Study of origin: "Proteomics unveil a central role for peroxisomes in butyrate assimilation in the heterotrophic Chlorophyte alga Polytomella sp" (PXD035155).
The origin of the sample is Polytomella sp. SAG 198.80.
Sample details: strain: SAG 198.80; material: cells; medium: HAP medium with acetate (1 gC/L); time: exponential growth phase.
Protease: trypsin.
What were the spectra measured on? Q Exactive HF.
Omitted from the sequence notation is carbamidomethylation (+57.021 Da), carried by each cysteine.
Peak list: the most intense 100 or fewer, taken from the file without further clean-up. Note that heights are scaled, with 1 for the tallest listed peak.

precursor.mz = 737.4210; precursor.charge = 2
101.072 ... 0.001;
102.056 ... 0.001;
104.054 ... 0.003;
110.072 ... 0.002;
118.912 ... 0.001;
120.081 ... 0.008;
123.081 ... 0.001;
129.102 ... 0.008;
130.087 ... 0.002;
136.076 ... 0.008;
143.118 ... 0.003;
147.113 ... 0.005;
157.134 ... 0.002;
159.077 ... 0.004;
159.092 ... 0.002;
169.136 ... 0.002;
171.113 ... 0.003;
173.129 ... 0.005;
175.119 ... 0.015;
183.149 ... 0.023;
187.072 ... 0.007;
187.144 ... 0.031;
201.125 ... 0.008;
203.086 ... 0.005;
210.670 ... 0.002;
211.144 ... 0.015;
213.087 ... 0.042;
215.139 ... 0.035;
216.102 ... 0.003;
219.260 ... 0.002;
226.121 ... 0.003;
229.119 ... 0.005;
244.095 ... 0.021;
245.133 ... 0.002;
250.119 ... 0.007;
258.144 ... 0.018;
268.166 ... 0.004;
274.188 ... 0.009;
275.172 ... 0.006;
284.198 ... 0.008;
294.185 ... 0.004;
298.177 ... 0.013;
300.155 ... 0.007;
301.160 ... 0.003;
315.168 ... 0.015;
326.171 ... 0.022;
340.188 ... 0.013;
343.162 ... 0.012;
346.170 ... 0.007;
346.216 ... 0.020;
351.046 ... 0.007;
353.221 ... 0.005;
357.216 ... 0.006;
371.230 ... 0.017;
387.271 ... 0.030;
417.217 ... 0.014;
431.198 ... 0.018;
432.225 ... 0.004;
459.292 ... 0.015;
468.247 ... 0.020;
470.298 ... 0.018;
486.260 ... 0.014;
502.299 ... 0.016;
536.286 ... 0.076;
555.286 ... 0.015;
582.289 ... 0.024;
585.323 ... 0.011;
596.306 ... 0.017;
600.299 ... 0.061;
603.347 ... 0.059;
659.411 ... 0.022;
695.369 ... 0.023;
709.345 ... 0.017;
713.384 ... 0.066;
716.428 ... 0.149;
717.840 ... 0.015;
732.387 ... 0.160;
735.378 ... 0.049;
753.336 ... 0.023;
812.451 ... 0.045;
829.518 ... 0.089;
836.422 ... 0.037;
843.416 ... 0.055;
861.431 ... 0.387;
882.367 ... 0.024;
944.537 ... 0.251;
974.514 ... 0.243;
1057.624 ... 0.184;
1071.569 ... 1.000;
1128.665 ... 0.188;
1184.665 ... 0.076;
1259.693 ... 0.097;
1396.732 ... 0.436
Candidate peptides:
* TLMALDLGSLIAGAK | 99%
PTMs: none | Calculated monoisotopic mass: 1472.8273 Da | Cleavages seen: 10 of 14 | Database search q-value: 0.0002 | Residues whose order the peaks leave open: T1-L2, S9-L10, I11-A12, G13-A14
Fragment annotation:
104.054  imm(M)
129.102  y1-18
130.087  y1-17
147.113  y1
187.144  a2
201.125  y2-17
215.139  b2
258.144  y3-17
275.172  y3
300.155  internal ALD
301.160  internal ALD 13C
371.230  internal LGSL
417.217  b4
431.198  internal MALD
459.292  y5
659.411  y7
716.428  y8
829.518  y9
944.537  y10
1057.624  y11
1128.665  y12
1259.693  y13